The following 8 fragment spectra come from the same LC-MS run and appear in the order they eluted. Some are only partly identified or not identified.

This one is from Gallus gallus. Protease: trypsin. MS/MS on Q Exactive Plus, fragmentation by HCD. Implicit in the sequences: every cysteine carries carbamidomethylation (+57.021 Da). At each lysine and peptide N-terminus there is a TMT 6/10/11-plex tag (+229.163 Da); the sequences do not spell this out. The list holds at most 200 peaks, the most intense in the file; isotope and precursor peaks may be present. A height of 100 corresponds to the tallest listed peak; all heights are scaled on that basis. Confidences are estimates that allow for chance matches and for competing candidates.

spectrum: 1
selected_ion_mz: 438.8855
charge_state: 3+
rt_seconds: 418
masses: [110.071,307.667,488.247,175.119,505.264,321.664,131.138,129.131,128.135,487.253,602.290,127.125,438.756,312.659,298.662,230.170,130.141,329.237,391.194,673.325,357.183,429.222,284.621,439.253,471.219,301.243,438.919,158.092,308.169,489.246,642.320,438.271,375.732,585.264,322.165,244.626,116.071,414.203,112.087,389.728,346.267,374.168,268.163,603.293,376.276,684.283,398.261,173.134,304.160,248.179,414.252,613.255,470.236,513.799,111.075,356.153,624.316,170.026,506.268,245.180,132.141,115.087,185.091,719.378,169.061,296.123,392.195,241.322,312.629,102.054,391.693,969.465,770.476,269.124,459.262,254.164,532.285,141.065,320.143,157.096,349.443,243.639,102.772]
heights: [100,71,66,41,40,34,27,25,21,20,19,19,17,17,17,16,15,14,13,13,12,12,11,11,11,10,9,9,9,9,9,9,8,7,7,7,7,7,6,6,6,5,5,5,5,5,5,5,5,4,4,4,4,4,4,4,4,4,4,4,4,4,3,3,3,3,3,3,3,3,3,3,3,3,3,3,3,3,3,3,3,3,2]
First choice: VCH[Oxidation]ANPSER
Confidence: fair
Fragment ions: E immonium 102.054, H immonium 110.071, H immonium 13C 111.075, R-NH3 immonium 112.087, reporter 127.125, reporter 128.135, reporter 129.131, reporter 130.141, reporter 131.138, reporter 13C 132.141, PS-CO internal 157.096, y1-NH3 158.092, y1 175.119, PS internal 185.091, intact tag 230.170, y4^2 244.626, a1 301.243, y2 304.160, b3-H2O^2 312.659, b3^2 321.664, b3^2 13C 322.165, b1 329.237, b4^2 357.183, y3-NH3 374.168, y3 391.194, y3 13C 392.195, b5^2 414.203, y4-H2O 470.236, y4-NH3 471.219, y4 488.247, y4 13C 489.246, y5-NH3 585.264, y5 602.290, y5 13C 603.293, b3-H2O 624.316, b3 642.320, y6 673.325

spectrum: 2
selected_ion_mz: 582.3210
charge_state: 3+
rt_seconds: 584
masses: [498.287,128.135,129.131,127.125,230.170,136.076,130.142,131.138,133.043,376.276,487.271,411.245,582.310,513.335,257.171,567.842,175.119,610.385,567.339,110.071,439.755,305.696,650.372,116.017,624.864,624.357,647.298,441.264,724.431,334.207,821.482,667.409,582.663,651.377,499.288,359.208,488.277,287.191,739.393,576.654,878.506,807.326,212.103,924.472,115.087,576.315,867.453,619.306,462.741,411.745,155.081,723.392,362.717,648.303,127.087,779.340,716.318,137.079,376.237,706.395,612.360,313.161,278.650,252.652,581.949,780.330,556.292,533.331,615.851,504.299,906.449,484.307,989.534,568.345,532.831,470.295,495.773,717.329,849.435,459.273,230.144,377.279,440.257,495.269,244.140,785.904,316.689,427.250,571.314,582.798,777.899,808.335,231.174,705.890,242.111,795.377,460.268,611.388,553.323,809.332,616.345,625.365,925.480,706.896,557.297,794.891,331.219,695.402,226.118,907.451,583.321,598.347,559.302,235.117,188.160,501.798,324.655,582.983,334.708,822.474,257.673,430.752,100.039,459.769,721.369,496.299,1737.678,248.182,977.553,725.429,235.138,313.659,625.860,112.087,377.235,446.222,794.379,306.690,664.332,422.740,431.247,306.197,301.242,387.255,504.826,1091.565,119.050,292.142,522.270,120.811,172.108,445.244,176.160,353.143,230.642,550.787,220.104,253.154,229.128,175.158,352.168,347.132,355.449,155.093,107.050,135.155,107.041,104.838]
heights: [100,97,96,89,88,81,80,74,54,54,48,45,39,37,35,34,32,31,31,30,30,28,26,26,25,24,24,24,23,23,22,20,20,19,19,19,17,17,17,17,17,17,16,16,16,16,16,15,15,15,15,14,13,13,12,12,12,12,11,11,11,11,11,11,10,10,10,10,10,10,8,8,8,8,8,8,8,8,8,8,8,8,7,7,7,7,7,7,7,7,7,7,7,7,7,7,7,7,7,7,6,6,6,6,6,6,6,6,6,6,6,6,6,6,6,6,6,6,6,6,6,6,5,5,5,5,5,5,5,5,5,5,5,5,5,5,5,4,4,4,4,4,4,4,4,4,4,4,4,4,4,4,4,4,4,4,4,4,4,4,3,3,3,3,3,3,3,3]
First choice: GPGGP[Oxidation]QQGPGGPHK
Confidence: fair
Fragment ions: H immonium 110.071, PG-CO internal 127.087, reporter 127.125, reporter 128.135, reporter 129.131, reporter 130.142, reporter 131.138, PG internal 155.081, PGG internal 212.103, intact tag 230.170, intact tag 13C 231.174, PH internal 235.117, y2^2 257.171, y2^2 13C 257.673, b1 287.191, GPH internal 292.142, y3^2 305.696, y3^2 13C 306.197, y4^2 334.207, y4^2 13C 334.708, y5^2 362.717, y1 376.276, y1 13C 377.279, y6^2 411.245, y6^2 13C 411.745, y7-NH3^2 431.247, y7^2 439.755, y7^2 13C 440.257, b3 441.264, a4 470.295, y8-NH3^2 495.269, y8-NH3^2 13C 495.773, b4 498.287, b4 13C 499.288, y2 513.335, y9-NH3^2 559.302, precursor-H2O^3 576.315, precursor-H2O^3 13C 576.654, y3 610.385, y3 13C 611.388, y4 667.409, y5 724.431, y5 13C 725.429, b6 739.393, y6 821.482, b7-H2O 849.435, b7 867.453, y7 878.506, b8 924.472, b8 13C 925.480, y8-NH3 989.534

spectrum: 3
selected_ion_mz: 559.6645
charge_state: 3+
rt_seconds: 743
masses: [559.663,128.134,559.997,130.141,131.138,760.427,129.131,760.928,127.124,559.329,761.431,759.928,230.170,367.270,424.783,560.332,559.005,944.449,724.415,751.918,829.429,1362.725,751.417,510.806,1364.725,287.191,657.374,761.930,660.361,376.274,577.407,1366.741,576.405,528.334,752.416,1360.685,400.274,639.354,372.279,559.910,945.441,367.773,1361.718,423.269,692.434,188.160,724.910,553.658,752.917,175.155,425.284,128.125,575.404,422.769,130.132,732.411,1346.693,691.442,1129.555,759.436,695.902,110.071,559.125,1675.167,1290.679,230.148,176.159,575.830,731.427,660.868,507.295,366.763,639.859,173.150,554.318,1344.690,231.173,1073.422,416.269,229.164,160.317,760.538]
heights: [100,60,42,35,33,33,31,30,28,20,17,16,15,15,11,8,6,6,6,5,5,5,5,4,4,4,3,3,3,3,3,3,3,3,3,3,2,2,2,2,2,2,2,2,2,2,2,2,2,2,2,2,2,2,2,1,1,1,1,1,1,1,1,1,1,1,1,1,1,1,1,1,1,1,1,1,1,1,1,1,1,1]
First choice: GLQEGDDKK
Confidence: firm
Elemental formula: C64[13C]12H128N15[15N]3O23 | Organism: Gallus gallus | Residues the ladder does not order: G5-D6
Fragment ions: reporter 127.124, reporter 128.125, reporter 128.134, reporter 129.131, reporter 130.132, reporter 130.141, reporter 131.138, intact tag 230.170, intact tag 13C 231.173, b1 287.191, y2^2 367.270, y2^2 13C 367.773, a2 372.279, y1 376.274, b2 400.274, y3-NH3^2 416.269, y3^2 424.783, y3^2 13C 425.284, y5^2 510.806, b3 528.334, precursor-H2O^3 553.658, precursor^3 559.663, precursor^3 13C 559.997, precursor^3 13C2 560.332, y7^2 639.354, y7^2 13C 639.859, b4 657.374, y8^2 695.902, b6 829.429, b7 944.449

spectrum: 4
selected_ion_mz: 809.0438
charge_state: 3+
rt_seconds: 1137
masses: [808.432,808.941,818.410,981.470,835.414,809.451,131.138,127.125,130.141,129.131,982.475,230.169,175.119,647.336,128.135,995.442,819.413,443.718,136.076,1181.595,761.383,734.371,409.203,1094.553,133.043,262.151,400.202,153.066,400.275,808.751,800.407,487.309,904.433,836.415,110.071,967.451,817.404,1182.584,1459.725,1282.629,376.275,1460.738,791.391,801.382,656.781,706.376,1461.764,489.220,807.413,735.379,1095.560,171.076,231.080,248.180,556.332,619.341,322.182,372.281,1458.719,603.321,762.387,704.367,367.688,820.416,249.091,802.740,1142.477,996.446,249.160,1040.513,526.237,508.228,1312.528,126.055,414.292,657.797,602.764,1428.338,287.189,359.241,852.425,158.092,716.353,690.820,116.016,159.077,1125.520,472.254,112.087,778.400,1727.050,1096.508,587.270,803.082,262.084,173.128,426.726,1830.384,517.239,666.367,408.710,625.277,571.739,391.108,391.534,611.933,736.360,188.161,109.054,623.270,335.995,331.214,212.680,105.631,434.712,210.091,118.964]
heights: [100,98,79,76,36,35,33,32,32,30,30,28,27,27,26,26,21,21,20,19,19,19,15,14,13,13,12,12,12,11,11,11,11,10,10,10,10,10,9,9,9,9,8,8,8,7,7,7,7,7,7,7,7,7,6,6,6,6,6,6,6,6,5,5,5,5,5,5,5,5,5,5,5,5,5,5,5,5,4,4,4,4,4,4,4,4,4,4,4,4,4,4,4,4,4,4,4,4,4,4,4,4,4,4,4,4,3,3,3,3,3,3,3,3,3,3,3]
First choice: GLSCSTCM[Oxidation]TSLYGGTNNLSR at M+1
Confidence: firm
Elemental formula: C94[13C]4H163N28[15N]O36S3 | Residues the ladder does not order: N16-L18
Fragment ions: R-NH3 immonium 112.087, reporter 127.125, reporter 128.135, reporter 129.131, reporter 130.141, reporter 131.138, C(cam) immonium 133.043, Y immonium 136.076, y1-NH3 158.092, GT internal 159.077, y1 175.119, intact tag 230.169, M[Oxidation]T-H2O internal 231.080, M[Oxidation]T internal 249.091, TC internal 262.084, y2 262.151, b1 287.189, a2 372.281, b2 400.275, y4-NH3 472.254, b3 487.309, y5 603.321, a4 619.341, b4 647.336, y6 704.367, a5 706.376, b5-H2O 716.353, b5 734.371, b5 13C 735.379, y7 761.383, y7 13C 762.387, y8-H2O 800.407, y8-NH3 801.382, b6-H2O 817.404, y8 818.410, y8 13C 819.413, y8 13C2 820.416, b6 835.414, b6 13C 836.415, a7 967.451, y9 981.470, y9 13C 982.475, b7 995.442, b7 13C 996.446, y10 1094.553, y10 13C 1095.560, b8 1142.477, y11 1181.595, y12 1282.629, b10-H2O 1312.528

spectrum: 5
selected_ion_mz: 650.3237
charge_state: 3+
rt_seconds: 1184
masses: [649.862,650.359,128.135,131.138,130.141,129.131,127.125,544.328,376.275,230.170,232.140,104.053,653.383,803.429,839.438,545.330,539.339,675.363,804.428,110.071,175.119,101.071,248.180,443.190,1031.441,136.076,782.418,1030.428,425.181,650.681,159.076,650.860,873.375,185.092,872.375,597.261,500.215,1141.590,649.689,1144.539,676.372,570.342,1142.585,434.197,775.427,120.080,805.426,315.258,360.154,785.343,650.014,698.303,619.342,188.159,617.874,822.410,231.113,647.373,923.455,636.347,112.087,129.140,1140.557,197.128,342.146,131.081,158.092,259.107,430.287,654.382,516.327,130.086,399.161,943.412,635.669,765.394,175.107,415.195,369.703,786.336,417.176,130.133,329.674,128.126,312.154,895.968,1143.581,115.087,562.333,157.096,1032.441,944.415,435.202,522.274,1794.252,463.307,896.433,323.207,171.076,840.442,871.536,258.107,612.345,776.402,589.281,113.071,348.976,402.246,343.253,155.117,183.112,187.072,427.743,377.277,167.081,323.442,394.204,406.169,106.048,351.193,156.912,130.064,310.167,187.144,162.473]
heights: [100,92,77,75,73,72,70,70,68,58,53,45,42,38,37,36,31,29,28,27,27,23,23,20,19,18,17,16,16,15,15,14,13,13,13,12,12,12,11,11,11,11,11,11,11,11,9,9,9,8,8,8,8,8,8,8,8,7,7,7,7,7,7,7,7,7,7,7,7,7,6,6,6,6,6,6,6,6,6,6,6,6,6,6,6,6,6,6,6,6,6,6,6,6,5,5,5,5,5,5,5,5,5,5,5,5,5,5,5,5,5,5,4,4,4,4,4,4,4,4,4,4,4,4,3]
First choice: ISNMQISASSTYSDGR at M+3
Confidence: firm
Elemental formula: C77[13C]4H133N22[15N]O30S | Residues the ladder does not order: S13-D14
Fragment ions: Q immonium 101.071, M immonium 104.053, R-NH3 immonium 112.087, reporter 127.125, reporter 128.126, reporter 128.135, reporter 129.131, reporter 129.140, reporter 130.133, reporter 130.141, reporter 131.138, Y immonium 136.076, y1-NH3 158.092, y1 175.119, intact tag 230.170, y2 232.140, a1 315.258, b1 343.253, y4-NH3 417.176, b2 430.287, y4 434.197, y4 13C 435.202, a3 516.327, b3 544.328, b3 13C 545.330, y5 597.261, a4 647.373, b4 675.363, b4 13C 676.372, y6 698.303, a5 775.427, y7 785.343, b5 803.429, b5 13C 804.428, b5 13C2 805.426, y8 872.375, y8 13C 873.375, y9 943.412, y9 13C 944.415, y10 1030.428, y10 13C 1031.441, y10 13C2 1032.441

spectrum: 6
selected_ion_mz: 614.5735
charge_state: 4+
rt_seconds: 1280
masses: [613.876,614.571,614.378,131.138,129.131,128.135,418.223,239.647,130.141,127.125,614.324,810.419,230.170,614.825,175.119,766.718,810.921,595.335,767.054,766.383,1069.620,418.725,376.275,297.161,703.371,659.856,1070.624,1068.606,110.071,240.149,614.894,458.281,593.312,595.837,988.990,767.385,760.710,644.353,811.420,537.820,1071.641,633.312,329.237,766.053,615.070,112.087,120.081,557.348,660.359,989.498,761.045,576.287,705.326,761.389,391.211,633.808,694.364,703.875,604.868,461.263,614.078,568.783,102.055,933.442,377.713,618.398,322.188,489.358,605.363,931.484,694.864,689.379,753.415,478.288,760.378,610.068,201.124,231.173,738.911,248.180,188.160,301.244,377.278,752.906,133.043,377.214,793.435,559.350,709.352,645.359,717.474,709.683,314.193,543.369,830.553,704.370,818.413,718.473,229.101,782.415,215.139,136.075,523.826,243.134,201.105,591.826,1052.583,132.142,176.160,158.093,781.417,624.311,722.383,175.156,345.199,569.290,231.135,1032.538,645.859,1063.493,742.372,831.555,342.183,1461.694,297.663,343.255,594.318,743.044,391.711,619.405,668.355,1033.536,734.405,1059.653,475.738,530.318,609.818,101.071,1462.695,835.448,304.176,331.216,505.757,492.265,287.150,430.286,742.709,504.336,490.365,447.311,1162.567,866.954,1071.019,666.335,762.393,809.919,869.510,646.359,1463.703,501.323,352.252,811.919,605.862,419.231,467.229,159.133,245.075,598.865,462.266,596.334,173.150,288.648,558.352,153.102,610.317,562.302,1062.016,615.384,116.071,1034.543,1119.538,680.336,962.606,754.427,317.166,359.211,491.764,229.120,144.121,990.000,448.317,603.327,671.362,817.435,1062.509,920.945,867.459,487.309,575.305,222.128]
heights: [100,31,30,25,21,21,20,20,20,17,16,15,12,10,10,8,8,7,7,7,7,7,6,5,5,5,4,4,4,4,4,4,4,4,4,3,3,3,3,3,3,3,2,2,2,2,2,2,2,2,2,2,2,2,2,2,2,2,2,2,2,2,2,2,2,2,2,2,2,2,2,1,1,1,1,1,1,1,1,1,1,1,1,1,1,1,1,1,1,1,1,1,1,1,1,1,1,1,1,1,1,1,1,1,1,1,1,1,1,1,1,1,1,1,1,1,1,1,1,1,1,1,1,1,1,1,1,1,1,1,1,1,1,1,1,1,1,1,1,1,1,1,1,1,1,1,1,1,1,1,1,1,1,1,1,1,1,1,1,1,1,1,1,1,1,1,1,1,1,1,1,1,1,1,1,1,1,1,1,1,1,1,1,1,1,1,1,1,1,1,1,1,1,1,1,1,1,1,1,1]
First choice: VEVCKDESVDLEDFRR at M+1
Confidence: firm
Elemental formula: C99[13C]8H174N26[15N]2O35S | Organism: Gallus gallus | Residues the ladder does not order: C4-K5
Fragment ions: E immonium 102.055, R-NH3 immonium 112.087, F immonium 120.081, reporter 127.125, reporter 128.135, reporter 129.131, reporter 130.141, reporter 131.138, reporter 13C 132.142, C(cam) immonium 133.043, y1-NH3 158.093, y1 175.119, EV-CO internal 201.124, LE-CO internal 215.139, EV internal 229.120, intact tag 230.170, y3-NH3^2 231.135, intact tag 13C 231.173, y3^2 239.647, y3^2 13C 240.149, LE internal 243.134, DE internal 245.075, y4-NH3^2 288.648, y4^2 297.161, y4^2 13C 297.663, a1 301.244, FR internal 304.176, y2-NH3 314.193, b1 329.237, y2 331.216, y6^2 418.223, y6^2 13C 418.725, a2 430.286, b2 458.281, y3-NH3 461.263, y3-NH3 13C 462.266, y7-NH3^2 467.229, y7^2 475.738, y3 478.288, b5^2 537.820, b3 557.348, b3 13C 558.352, y9^2 568.783, y9^2 13C 569.290, y4-H2O 575.305, y4-NH3 576.287, y4 593.312, y4 13C 594.318, b6^2 595.335, b6^2 13C 595.837, b6^2 13C2 596.334, precursor-H2O^4 609.818, precursor-NH3^4 610.068, precursor-NH3^4 13C 610.317, precursor^4 614.324, precursor^4 13C 614.571, precursor^4 13C2 614.825, y10^2 633.312, y10^2 13C 633.808, b7^2 659.856, b7^2 13C 660.359, y14^3 666.335, b8-H2O^2 694.364, b8-H2O^2 13C 694.864, b8^2 703.371, b8^2 13C 703.875, y5-NH3 705.326, y15^3 709.352, y15^3 13C 709.683, b9^2 752.906, b9^2 13C 753.415, b10^2 810.419, b10^2 13C 810.921, b10^2 13C2 811.420, b10^2 13C3 811.919, y6-H2O 817.435, y6-NH3 818.413, y6 835.448, b11^2 866.954, b11^2 13C 867.459, b12^2 931.484, y7-NH3 933.442, b13^2 988.990, b13^2 13C 989.498, b13^2 13C2 990.000, y9-NH3 1119.538

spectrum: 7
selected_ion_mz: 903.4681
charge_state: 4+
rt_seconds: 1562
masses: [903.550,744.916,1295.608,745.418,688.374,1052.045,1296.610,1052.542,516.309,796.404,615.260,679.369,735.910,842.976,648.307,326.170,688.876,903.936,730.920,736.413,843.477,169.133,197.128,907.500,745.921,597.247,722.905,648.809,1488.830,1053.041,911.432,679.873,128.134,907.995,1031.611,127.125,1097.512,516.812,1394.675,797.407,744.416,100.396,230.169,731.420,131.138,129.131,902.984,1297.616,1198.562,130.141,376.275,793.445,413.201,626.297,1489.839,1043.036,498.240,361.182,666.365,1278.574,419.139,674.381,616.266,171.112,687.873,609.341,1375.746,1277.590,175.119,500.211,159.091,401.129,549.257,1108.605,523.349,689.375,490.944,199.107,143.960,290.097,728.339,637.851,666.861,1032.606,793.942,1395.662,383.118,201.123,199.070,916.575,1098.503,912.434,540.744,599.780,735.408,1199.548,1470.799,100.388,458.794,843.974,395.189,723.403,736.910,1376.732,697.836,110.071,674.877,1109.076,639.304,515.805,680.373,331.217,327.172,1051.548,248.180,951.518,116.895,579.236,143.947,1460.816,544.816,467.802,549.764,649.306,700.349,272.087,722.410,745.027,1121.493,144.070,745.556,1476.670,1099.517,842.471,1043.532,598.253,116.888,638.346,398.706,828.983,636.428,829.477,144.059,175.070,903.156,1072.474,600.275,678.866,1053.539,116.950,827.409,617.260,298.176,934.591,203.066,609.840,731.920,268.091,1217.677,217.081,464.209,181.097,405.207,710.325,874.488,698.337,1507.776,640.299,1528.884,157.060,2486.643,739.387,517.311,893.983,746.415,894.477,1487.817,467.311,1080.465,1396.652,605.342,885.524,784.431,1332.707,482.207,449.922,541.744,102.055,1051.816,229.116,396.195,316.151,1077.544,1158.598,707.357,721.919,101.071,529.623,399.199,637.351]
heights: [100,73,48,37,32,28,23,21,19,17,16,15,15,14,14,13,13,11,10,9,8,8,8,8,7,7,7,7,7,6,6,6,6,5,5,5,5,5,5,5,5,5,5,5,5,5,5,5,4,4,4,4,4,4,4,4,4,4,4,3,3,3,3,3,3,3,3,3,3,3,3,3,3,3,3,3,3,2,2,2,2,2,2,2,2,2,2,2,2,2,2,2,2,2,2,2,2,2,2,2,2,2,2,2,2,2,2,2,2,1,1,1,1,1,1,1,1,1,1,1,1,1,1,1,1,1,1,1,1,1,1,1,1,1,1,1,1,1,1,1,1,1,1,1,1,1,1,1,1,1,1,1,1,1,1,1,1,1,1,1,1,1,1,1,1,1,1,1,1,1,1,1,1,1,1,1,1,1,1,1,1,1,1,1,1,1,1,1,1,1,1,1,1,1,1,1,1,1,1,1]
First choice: TKVEN[Deamidated]GEGTIPVESSDIVPTWDGIQHGER at M+1
Confidence: good
Elemental formula: C151[13C]8H251N39[15N]2O54 | Residues the ladder does not order: K2-E4, S14-D16, G27-E28
Fragment ions: Q immonium 101.071, E immonium 102.055, H immonium 110.071, reporter 127.125, reporter 128.134, reporter 129.131, reporter 130.141, reporter 131.138, y2-NH3^2 144.070, SS-H2O internal 157.060, W immonium 159.091, PV-CO internal 169.133, GI internal 171.112, SS internal 175.070, y1 175.119, y3^2 181.097, PV internal 197.128, ES-H2O internal 199.070, PT internal 199.107, VE-CO internal 201.123, SD internal 203.066, ES internal 217.081, VE internal 229.116, intact tag 230.169, SSD-H2O internal 272.087, SSD internal 290.097, VPT internal 298.176, VES internal 316.151, PVE internal 326.170, PVE internal 13C 327.172, b1 331.217, y3 361.182, y7^2 398.706, PVES internal 413.201, ESSD internal 419.139, b4^2 458.794, y4 498.240, PTWD internal 500.211, b5^2 516.309, b5^2 13C 516.812, b5^2 13C2 517.311, y9-NH3^2 540.744, b6^2 544.816, y9^2 549.257, y10^2 599.780, b7^2 609.341, b7^2 13C 609.840, PVESSD internal 615.260, PVESSD internal 13C 616.266, y5 626.297, b8^2 637.851, y11-H2O^2 639.304, y11^2 648.307, y11^2 13C 648.809, y11^2 13C2 649.306, b9-H2O^2 679.369, b9-H2O^2 13C 679.873, b9-H2O^2 13C2 680.373, b9^2 688.374, b9^2 13C 688.876, b9^2 13C2 689.375, y12^2 697.836, y12^2 13C 698.337, b10-H2O^2 735.910, b10-H2O^2 13C 736.413, b10-H2O^2 13C2 736.910, y6 739.387, b10^2 744.916, b10^2 13C 745.418, b10^2 13C2 745.921, b11-H2O^2 784.431, b11^2 793.445, b11^2 13C 793.942, y7 796.404, y7 13C 797.407, b12^2 842.976, b12^2 13C 843.477, b12^2 13C2 843.974, b13^2 907.500, b13^2 13C 907.995, y8 911.432, y8 13C 912.434, b5 1031.611, b5 13C 1032.606, b16-H2O^2 1043.036, b16-H2O^2 13C 1043.532, b16^2 1052.045, b16^2 13C 1052.542, b16^2 13C2 1053.041, b16^2 13C3 1053.539, y9 1097.512, y10 1198.562, b7 1217.677, y11-H2O 1277.590, y11-NH3 1278.574, y11 1295.608, y11 13C 1296.610, y11 13C2 1297.616, b9 1375.746, y12 1394.675, b10 1488.830, b10 13C 1489.839

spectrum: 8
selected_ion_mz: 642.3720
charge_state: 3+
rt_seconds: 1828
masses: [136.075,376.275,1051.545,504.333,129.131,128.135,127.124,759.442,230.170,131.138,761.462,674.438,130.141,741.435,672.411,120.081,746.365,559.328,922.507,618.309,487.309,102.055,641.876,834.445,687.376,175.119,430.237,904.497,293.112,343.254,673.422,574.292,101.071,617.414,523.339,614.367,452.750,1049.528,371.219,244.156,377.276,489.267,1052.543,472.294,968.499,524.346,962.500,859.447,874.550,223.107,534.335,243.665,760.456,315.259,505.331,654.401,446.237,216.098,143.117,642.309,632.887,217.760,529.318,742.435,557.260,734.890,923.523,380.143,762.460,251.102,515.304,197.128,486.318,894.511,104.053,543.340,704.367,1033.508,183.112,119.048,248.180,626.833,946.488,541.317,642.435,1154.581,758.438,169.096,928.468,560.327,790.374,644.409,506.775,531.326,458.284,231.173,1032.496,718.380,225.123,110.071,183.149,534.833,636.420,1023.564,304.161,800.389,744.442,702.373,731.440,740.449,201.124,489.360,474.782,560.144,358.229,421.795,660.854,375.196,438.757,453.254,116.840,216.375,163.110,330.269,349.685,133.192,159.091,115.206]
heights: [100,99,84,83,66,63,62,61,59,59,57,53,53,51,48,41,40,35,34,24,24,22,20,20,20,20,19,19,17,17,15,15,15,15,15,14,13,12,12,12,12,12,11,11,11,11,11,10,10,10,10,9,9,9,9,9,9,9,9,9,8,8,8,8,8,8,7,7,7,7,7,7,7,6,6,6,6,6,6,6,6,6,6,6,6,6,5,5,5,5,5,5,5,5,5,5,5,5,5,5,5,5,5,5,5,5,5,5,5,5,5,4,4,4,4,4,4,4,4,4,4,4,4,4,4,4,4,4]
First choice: IESLSYQ[Deamidated]LSGLQK
Confidence: good
Elemental formula: C81[13C]8H147N17[15N]2O27 | Organism: Gallus gallus | Residues the ladder does not order: none
Fragment ions: Q immonium 101.071, E immonium 102.055, reporter 127.124, reporter 128.135, reporter 129.131, reporter 130.141, reporter 131.138, Y immonium 136.075, SL-H2O internal 183.112, SL internal 201.124, SY-CO internal 223.107, intact tag 230.170, intact tag 13C 231.173, y2-NH3^2 244.156, SY internal 251.102, YQ[Deamidated] internal 293.112, a1 315.259, b1 343.254, y1 376.275, y1 13C 377.276, SYQ[Deamidated] internal 380.143, b2 472.294, y2-NH3 487.309, y2 504.333, b3-H2O 541.317, b3 559.328, b3 13C 560.327, y3 617.414, b4-H2O 654.401, b4 672.411, y4 674.438, b5-H2O 741.435, b5-H2O 13C 742.435, y5-NH3 744.442, b5 759.442, y5 761.462, y5 13C 762.460, y6 874.550, a6 894.511, b6-H2O 904.497, b6 922.507, b7 1051.545, b7 13C 1052.543